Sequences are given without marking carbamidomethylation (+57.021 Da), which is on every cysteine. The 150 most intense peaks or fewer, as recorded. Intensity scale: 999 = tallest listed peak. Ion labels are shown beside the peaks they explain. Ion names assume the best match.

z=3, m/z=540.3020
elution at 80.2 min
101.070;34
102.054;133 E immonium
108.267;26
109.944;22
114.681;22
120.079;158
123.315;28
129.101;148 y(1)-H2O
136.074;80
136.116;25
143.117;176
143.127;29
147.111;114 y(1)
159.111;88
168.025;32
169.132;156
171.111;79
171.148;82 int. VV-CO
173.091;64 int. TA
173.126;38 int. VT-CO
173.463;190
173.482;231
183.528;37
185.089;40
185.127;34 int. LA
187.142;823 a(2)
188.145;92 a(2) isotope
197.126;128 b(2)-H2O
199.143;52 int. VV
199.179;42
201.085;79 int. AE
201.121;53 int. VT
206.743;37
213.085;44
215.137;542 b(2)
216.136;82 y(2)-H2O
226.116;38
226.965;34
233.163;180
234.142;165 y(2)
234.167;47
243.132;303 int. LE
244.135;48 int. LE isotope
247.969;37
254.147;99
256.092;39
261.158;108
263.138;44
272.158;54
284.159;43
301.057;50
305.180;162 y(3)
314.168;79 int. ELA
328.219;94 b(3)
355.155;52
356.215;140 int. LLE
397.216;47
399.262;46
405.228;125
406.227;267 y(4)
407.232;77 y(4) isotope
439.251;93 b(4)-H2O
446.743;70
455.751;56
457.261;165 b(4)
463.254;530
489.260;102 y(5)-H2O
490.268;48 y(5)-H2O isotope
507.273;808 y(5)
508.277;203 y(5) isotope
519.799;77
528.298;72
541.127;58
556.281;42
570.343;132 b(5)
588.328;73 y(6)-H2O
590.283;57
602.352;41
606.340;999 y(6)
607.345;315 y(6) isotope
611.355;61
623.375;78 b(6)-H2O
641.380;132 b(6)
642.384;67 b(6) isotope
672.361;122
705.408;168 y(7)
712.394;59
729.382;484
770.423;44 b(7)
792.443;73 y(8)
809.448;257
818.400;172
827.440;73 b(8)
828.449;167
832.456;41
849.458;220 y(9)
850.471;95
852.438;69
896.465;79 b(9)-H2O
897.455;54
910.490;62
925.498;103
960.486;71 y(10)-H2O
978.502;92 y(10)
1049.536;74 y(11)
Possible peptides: {"TLLELAEGSVVTTASK": "firm, 99%"}
Modifications: none
Elemental formula: C70H123N17O26
Error: +1.0 ppm
Explained intensity: 60%
Backbone bonds with an ion: 14 of 15
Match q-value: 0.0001
Stretches of unproven order: T1-L2

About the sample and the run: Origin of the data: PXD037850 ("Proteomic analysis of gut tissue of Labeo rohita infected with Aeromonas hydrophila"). Taxonomy: Labeo rohita. Sample details: material: intestine tissue; treatment: vehicle (PBS injection); time: 48 hours post infection. Digestion of the proteins employed trypsin. The fragmentation method was HCD, and the measurements were made on Orbitrap Fusion.